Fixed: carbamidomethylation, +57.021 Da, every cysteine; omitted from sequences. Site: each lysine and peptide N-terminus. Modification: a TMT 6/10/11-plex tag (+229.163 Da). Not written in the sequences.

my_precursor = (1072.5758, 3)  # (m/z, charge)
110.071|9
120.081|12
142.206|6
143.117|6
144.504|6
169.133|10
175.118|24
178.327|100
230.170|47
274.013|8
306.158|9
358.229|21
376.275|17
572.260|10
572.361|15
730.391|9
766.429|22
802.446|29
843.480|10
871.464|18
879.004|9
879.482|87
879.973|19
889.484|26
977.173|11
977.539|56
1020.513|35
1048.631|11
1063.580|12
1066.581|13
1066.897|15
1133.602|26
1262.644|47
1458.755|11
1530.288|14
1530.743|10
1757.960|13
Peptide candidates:
  QTLTESMLEPVPELKEQIQAWMR [0.99]
PTMs: only the fixed ones
Monoisotopic mass: 3214.7136 Da
Error: -2.5 ppm
Matched intensity: 64%
Bonds covered: 11 of 22
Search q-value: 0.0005
Observed mass: 3214.706 Da
Order not fixed by the main ion series: T2-L3, T4-E5, P10-V11, P12-E13, L14-W21
Fragment assignments:
175.118 y(1) +R
306.158 y(2) +M
766.429 y(10)^2+
1757.960 y(12) +PE
879.482 y(12)^2+
977.539 y(14)^2+ +PV
358.229 b(1) +Q
572.361 b(3) +TL
802.446 b(5) +TE
889.484 b(6) +S
1020.513 b(7) +M
1133.602 b(8) +L
1262.644 b(9) +E
1458.755 b(11) +PV
871.464 b(6)-H2O
1066.581 prec-H2O^3+
1066.897 prec-NH3^3+
230.170 cleaved tag

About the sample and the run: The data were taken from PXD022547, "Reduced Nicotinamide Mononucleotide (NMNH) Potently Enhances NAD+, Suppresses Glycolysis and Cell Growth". Origin (species): Homo sapiens. enzyme=trypsin. The measurements used Orbitrap Fusion Lumos as the mass spectrometer and HCD for fragmentation.